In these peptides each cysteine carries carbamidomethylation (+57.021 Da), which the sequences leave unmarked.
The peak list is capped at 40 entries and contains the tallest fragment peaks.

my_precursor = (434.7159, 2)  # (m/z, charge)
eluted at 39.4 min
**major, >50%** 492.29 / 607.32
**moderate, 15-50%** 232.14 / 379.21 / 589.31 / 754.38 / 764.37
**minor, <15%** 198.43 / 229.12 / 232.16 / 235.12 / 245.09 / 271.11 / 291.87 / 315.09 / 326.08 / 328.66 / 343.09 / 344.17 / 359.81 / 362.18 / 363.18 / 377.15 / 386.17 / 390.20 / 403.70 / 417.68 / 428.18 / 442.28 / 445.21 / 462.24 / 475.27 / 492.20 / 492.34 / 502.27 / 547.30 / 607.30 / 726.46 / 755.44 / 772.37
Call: NFDLFGR (prob. 99%)
Molecular formula: C40H57N11O11; Monoisotopic mass: 867.4239 Da; Error: -7.7 ppm; Backbone bonds with an ion: 5 of 6; Protein match: TonB-dependent outer membrane receptor ChvT (chvT, A0A0H3CCA6); Location: 1077-1083; Taxon: Caulobacter vibrioides; Measured neutral mass: 867.417 Da
Fragment ions: 229.12: int(DL), 232.14: y2, 245.09: b2-NH3, 362.18: y3-NH3, 377.15: b3, 379.21: y3, 475.27: y4-NH3, 492.29: y4, 589.31: y5-H2O, 607.32: y5, 754.38: y6

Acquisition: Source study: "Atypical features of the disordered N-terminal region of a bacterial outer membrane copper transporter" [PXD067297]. The material is from Caulobacter vibrioides NA1000. Conditions of this sample: strain: NA1000; medium: PYE. Digested with trypsin. The mass spectrometer used for acquisition was timsTOF Pro.